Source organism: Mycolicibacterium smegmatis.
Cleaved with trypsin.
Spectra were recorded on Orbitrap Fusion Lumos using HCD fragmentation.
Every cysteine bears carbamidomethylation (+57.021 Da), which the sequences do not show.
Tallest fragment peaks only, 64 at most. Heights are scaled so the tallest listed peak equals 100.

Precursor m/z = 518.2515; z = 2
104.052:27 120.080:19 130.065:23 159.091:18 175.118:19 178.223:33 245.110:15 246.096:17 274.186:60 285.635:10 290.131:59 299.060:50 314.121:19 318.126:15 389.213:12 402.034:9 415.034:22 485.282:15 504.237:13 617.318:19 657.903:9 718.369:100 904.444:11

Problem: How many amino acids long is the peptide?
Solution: A total of 8 residues.

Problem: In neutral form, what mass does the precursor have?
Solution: Neutral mass = 2 × (m/z − 1.00728) = 1034.488 Da.

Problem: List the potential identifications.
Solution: MWTLDDVR (prob. 0.99)

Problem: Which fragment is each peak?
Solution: 104.052: Imm-M; 159.091: Imm-W; 175.118: y1; 274.186: y2; 290.131: a2; 318.126: b2; 389.213: y3; 504.237: y4; 617.318: y5; 718.369: y6; 904.444: y7

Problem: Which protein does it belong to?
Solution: Propane 2-monooxygenase, hydroxylase component large subunit (mimA, A0QTU8), residues 502 to 509.